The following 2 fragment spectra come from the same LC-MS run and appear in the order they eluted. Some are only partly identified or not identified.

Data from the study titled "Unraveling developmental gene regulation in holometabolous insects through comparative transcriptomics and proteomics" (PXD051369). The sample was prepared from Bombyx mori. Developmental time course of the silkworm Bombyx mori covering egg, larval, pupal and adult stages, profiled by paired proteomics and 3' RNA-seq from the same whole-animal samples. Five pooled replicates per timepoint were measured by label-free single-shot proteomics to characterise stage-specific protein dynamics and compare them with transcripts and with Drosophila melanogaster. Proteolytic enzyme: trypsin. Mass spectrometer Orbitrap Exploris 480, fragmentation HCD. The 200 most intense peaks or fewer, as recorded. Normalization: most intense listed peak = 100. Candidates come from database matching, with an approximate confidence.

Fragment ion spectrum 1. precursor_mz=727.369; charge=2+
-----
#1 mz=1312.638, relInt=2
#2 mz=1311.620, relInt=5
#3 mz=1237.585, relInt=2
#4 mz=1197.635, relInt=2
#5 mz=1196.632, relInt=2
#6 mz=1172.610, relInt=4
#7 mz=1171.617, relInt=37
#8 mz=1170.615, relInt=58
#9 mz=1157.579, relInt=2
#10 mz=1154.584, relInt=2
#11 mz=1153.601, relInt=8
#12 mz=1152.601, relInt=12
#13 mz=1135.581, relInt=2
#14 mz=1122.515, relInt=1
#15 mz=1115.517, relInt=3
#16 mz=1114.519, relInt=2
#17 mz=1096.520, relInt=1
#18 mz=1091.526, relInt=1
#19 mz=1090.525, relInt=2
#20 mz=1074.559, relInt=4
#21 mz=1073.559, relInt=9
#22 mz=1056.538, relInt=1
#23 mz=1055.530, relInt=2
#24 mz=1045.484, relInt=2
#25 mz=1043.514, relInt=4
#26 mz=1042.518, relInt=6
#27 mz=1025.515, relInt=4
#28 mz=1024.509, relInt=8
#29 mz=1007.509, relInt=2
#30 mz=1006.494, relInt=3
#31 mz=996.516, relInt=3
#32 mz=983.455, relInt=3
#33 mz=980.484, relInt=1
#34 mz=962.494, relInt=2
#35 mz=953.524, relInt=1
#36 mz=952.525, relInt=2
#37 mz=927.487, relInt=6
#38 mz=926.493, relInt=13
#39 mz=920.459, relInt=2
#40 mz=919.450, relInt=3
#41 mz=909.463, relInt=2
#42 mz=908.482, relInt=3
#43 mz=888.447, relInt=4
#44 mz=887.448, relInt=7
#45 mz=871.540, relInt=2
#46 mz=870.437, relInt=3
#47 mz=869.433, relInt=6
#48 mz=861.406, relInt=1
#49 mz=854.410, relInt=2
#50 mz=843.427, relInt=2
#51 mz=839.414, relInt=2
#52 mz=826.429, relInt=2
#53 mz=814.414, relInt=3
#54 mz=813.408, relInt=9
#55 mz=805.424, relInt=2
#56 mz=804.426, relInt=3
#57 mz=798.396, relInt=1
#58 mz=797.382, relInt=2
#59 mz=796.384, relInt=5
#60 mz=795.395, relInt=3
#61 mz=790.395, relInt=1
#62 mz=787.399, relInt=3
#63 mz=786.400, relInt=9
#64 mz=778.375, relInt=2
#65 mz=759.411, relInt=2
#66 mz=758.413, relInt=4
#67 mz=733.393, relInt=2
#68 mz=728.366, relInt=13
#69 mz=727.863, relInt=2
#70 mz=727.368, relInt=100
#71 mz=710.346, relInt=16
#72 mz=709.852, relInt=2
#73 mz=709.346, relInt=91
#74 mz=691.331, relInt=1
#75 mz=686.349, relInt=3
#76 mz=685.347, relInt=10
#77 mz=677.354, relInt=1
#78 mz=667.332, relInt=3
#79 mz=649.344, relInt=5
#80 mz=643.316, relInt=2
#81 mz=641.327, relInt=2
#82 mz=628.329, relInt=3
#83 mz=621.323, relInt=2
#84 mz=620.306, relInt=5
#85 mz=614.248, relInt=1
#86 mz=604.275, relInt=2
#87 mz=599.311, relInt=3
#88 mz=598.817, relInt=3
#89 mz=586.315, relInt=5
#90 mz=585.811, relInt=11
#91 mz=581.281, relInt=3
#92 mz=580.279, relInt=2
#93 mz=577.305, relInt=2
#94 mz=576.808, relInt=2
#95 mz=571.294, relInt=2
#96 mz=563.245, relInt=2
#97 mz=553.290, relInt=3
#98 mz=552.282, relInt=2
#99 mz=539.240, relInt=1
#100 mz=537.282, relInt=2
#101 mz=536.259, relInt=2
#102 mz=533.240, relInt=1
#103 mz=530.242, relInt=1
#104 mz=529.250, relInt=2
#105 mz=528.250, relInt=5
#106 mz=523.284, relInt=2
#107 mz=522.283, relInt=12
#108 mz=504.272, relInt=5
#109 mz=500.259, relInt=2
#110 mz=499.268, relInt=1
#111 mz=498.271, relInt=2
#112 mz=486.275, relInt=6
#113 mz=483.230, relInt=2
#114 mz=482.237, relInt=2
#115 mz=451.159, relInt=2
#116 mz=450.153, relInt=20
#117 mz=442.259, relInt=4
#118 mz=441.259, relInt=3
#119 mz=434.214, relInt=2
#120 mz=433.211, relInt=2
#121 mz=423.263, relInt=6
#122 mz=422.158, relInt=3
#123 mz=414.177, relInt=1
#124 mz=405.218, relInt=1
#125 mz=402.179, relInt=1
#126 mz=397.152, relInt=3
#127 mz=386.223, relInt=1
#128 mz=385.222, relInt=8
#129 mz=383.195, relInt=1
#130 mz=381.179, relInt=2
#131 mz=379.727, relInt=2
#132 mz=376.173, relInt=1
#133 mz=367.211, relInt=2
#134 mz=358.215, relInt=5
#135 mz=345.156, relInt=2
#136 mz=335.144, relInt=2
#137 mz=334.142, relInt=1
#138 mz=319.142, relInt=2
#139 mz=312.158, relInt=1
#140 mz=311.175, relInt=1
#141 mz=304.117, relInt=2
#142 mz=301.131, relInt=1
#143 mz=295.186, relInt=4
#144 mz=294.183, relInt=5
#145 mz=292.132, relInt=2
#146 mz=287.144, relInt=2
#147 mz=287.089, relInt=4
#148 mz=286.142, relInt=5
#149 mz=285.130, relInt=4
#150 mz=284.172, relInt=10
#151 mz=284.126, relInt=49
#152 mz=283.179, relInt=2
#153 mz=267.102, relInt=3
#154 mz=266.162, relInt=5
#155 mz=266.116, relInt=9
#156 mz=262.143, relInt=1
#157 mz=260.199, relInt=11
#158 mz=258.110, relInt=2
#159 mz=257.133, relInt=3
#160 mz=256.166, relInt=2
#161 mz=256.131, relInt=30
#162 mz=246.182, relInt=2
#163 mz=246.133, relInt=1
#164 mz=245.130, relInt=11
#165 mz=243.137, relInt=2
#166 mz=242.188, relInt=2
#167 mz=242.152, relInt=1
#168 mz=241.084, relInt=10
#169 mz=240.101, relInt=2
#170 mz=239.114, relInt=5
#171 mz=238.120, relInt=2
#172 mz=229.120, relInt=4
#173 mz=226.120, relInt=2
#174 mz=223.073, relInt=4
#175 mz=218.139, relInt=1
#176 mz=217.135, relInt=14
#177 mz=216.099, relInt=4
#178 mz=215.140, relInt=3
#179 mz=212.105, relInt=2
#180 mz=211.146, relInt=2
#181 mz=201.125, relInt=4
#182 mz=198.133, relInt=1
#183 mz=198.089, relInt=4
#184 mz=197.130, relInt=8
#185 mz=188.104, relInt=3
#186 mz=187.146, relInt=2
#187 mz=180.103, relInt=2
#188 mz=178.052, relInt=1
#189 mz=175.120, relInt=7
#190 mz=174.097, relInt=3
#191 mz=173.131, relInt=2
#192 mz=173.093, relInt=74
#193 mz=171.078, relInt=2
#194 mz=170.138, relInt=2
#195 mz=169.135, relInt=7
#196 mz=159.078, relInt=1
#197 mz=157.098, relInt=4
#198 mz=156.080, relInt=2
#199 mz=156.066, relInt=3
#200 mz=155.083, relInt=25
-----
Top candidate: [Delta:H(2)C(2)]-EQPFLQYHTHK - 0.90
Mods: an acetaldehyde adduct on the N-terminus
Peaks accounted for:
- y2, 284.17
- y3, 385.22
- y4, 522.28
- y5, 685.35
- y6, 813.41
- y7, 926.49
- y8, 1073.56
- y8^2, 537.28
- y9, 1170.62
- y9^2, 585.81
- b1, 156.07
- b2, 284.13
- b3, 381.18
- b4, 528.25
- y2-H2O, 266.16
- y3-H2O, 367.21
- y4-H2O, 504.27
- y5-H2O, 667.33
- y6-H2O, 795.40
- y6-NH3, 796.38
- y7-H2O, 908.48
- y7-NH3, 909.46
- y9-H2O, 1152.60
- y9-H2O^2, 576.81
- b2-H2O, 266.12
- b2-NH3, 267.10
- a2, 256.13
- parent^2, 727.37
- int(PFL), 358.22
- int(HTH), 376.17
- int(YHT), 402.18
- int(LQY), 405.22
- int(QPFL), 486.28
- int(QYHT), 530.24
- int(YHTH), 539.24
- int(FLQY), 552.28
- int(PFLQY), 649.34
- int(PFLQYH), 786.40
- a2 isotope, 257.13
- b2 isotope, 285.13
- y3 isotope, 386.22
- y4 isotope, 523.28
- b4 isotope, 529.25
- y9-H2O^2 isotope, 577.31
- y9^2 isotope, 586.32
- y5 isotope, 686.35
- parent^2 isotope, 727.86
- int(PFLQYH) isotope, 787.40
- y6-NH3 isotope, 797.38
- y6 isotope, 814.41
- y8 isotope, 1074.56
- y9-H2O isotope, 1153.60
- y9 isotope, 1171.62
- y9 2nd isotope, 1172.61

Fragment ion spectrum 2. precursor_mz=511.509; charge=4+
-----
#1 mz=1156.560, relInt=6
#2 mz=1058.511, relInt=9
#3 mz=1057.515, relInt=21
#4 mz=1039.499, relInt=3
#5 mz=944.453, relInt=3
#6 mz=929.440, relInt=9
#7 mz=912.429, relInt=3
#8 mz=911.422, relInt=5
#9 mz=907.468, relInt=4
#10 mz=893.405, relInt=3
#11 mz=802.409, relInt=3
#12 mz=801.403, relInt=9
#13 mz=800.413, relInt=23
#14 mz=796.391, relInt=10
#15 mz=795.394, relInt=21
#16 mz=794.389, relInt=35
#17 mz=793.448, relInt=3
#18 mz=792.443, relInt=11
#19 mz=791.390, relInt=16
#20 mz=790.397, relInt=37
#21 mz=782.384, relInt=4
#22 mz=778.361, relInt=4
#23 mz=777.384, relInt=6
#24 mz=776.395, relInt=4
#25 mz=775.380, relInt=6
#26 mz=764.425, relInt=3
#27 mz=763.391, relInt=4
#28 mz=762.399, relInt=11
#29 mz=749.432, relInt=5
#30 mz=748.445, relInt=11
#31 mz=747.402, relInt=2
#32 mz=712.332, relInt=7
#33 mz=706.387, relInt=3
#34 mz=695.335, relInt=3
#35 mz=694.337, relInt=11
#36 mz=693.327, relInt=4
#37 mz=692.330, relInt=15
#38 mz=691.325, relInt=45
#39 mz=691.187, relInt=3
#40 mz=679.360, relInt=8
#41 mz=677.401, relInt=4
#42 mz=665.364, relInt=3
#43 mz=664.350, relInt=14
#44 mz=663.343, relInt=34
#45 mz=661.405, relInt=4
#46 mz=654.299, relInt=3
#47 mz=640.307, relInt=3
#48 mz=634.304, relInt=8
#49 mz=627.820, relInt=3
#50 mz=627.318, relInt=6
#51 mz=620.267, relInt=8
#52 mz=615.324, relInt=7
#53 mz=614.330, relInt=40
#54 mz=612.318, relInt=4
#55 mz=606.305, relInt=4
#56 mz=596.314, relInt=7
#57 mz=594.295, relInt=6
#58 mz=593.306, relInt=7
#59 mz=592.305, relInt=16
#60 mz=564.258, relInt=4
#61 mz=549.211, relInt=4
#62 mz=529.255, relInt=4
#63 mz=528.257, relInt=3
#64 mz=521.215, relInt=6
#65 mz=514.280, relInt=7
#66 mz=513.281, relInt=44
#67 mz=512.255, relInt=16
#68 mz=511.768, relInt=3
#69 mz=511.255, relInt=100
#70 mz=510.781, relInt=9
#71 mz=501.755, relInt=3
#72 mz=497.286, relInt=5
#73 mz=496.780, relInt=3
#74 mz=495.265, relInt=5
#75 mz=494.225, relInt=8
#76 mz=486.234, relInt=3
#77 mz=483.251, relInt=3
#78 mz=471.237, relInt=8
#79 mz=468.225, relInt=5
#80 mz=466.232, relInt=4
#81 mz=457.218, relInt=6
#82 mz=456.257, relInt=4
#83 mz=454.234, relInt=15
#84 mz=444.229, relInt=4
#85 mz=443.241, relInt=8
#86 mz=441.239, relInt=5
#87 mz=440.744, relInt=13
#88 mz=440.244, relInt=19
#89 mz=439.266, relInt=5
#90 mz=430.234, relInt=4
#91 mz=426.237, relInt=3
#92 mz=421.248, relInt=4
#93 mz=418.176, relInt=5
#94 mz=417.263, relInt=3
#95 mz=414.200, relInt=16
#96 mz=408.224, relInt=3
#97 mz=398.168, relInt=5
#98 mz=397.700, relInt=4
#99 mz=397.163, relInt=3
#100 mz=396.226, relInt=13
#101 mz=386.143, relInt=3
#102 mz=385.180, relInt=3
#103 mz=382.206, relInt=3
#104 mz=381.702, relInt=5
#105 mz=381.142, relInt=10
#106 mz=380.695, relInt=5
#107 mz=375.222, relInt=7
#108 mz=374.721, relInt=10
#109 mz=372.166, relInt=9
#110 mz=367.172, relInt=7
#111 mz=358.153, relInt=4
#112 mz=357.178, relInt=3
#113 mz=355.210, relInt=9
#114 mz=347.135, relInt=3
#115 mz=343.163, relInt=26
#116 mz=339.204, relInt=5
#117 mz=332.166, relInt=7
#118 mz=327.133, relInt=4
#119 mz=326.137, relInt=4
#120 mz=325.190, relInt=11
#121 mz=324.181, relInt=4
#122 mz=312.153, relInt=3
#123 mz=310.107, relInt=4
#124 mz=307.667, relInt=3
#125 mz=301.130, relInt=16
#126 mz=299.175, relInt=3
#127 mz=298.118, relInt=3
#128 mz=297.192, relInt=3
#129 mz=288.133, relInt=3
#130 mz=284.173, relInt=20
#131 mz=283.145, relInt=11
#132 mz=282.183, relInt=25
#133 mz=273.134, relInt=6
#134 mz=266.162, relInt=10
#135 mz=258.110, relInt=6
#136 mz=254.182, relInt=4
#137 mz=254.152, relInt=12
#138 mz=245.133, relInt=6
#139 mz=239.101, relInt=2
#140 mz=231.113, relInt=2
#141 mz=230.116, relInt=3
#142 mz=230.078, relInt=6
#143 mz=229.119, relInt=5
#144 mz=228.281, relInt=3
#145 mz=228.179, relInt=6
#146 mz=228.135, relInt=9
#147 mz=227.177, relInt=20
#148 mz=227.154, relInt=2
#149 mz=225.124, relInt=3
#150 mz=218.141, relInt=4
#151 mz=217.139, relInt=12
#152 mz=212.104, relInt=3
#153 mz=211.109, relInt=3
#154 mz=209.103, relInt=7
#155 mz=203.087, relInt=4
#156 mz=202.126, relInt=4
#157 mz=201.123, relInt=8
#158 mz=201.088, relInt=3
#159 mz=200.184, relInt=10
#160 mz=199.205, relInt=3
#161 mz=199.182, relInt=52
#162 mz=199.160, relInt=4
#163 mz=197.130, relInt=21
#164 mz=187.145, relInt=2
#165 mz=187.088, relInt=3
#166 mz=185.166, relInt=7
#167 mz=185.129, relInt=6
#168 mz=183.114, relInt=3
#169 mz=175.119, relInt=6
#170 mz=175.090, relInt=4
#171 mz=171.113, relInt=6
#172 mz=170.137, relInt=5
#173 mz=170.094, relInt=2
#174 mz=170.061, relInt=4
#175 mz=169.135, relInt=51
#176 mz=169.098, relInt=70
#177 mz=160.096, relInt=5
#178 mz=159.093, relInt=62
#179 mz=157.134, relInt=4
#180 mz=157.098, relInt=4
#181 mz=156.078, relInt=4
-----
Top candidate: VAYH[Oxidation]FGVPVGAEWTGTAHK - 0.65; else something else - 0.35
Peaks accounted for:
- y2, 284.17
- y3, 355.21
- y4, 456.26
- y5, 513.28
- y6, 614.33
- y6^2, 307.67
- y7, 800.41
- y8, 929.44
- y10, 1057.52
- y10^2, 529.26
- y12^2, 627.32
- b2, 171.11
- b5, 634.30
- b6, 691.33
- b7, 790.40
- b8^2, 444.23
- b15^2, 794.39
- y2-H2O, 266.16
- y5-H2O, 495.27
- y6-H2O, 596.31
- y10-H2O, 1039.50
- a5, 606.31
- a7, 762.40
- int(GTA-H2O), 212.10
- int(VGA), 228.14
- int(GTA), 230.12
- int(GVP), 254.15
- int(GAE), 258.11
- int(PVGA), 325.19
- int(VGAE), 357.18
- int(H[Oxidation]FG), 358.15
- int(GTAH), 367.17
- int(PVGAE), 454.23
- int(YH[Oxidation]FG), 521.22
- imm W, 159.09
- imm W isotope, 160.10
- y5 isotope, 514.28
- y12^2 isotope, 627.82
- b6 isotope, 692.33
- y10 isotope, 1058.51